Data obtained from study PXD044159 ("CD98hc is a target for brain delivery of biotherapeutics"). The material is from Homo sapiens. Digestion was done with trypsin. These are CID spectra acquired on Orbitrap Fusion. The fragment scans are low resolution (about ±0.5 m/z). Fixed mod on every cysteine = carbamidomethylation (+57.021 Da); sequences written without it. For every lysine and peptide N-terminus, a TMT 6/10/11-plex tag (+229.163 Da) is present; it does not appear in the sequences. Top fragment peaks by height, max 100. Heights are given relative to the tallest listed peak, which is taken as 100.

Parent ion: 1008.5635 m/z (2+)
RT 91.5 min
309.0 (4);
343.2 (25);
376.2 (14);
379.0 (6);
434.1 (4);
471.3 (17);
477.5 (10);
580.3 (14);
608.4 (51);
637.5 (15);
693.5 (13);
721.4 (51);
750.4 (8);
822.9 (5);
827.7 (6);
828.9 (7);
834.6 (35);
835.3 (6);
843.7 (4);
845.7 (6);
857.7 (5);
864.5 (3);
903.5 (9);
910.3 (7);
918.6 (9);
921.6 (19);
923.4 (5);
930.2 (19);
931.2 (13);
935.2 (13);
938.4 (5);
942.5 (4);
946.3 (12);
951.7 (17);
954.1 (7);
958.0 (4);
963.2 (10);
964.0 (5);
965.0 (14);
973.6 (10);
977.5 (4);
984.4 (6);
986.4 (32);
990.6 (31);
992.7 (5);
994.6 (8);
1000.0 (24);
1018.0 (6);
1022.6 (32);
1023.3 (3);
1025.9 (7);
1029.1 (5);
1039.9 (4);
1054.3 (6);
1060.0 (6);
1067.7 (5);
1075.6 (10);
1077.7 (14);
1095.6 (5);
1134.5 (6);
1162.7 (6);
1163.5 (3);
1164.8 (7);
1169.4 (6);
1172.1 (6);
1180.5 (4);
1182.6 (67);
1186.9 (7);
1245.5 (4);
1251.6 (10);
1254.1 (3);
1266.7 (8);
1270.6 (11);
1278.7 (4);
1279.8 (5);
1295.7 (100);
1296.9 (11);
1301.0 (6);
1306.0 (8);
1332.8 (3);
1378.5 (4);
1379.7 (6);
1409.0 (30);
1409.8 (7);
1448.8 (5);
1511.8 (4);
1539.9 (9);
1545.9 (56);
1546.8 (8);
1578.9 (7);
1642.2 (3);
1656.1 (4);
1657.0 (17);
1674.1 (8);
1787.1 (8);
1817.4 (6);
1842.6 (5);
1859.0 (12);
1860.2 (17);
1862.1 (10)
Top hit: IQHILCTGNLCTK 99%
Modified residues: only the fixed ones
Share of listed intensity explained: 57%
Bonds covered: 12 of 12
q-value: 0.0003
Protein: Vacuolar protein sorting-associated protein 29 (VPS29, Q9UBQ0)
Species: Homo sapiens
Peak annotations:
y9 1295.7
y8 1182.6
y11 1545.9
b4 721.4
b3 608.4
b5 834.6
y7 1022.6
y10 1409.0
b1 343.2
y6 921.6
y12-NH3 1657.0
b2 471.3
y3 637.5
y1 376.2
b7-H2O 1077.7
a3 580.3
a4 693.5
y9 isotope 1296.9
y2 477.5
y6-H2O 903.5
b11 1539.9
b6 994.6
y12 1674.1
b9 1266.7
y4 750.4
y11 isotope 1546.8
y10 isotope 1409.8
b8-H2O 1134.5
b10 1379.7
b7 1095.6
a7 1067.7
a11 1511.8
y9-NH3 1278.7
b6-NH3 977.5
y5 864.5